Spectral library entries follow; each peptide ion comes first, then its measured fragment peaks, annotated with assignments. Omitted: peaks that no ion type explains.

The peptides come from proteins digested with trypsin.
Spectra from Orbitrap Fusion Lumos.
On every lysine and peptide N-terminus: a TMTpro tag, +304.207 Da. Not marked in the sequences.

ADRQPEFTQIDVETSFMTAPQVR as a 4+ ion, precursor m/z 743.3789
120.08   16.5 [immonium F], 499.30   26.8 [y4], 570.33   17.0 [y5], 616.32   7.9 [b8-H2O++], 625.33   6.8 [b8++], 671.38   33.3 [y6], 689.35   34.3 [b9++], 745.90   9.0 [b10++], 746.40   10.1 [b10++ isotope], 784.41   4.6 [y7-H2O],
794.90   6.4 [b11-NH3++], 802.42   20.5 [y7], 803.41   100.0 [b11++], 852.94   18.0 [b12++], 917.46   23.6 [b13++], 949.49   13.2 [y8], 1002.50   8.7 [b15-H2O++]
P(correct): 0.99

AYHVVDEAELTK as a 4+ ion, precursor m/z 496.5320
110.07   51.4 [immonium H], 215.14   6.7 [internal-LT], 305.21   22.5 [whole tag], 338.69   100.0 [b3++], 388.23   57.1 [b4++], 437.76   22.3 [b5++], 451.32   98.2 [y1], 539.31   56.9 [b2], 552.37   54.6 [y2], 559.79   65.4 [b7++],
595.31   39.8 [b8++], 659.83   15.4 [b9++], 665.45   13.4 [y3], 676.37   31.5 [b3], 775.44   10.8 [b4]
P(correct): 0.99

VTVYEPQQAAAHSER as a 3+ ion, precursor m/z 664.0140
305.21   39.5 [whole tag], 354.18   16.5 [internal-PQQ], 376.29   22.0 [a1], 404.28   46.6 [b1], 505.33   48.7 [b2], 528.25   16.6 [y4], 599.29   26.4 [y5], 604.40   90.2 [b3], 670.32   42.3 [y6], 741.36   55.9 [y7],
767.46   56.3 [b4], 852.40   16.9 [y8-NH3], 869.42   54.5 [y8], 896.51   100.0 [b5], 1094.53   52.1 [y10]
P(correct): 0.99

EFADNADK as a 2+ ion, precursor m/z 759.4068
305.21   29.3 [whole tag], 406.26   14.2 [a1], 434.26   77.1 [b1], 451.32   100.0 [y1], 553.33   10.6 [a2], 566.35   31.6 [y2], 581.33   39.0 [b2], 624.37   4.7 [a3], 637.38   22.4 [y3], 652.36   31.2 [b3],
734.40   7.1 [y4-NH3], 750.41   11.4 [precursor-H2O++], 750.89   18.8 [precursor-NH3++], 751.43   62.7 [y4], 767.39   85.1 [b4], 849.42   2.0 [y5-NH3], 853.44   5.1 [a5], 866.45   27.6 [y5], 881.43   32.9 [b5], 924.47   6.0 [a6],
937.49   24.9 [y6], 952.47   29.4 [b6], 1050.47   4.2 [b7-NH3], 1067.50   74.5 [b7], 1084.56   39.9 [y7]
P(correct): 0.99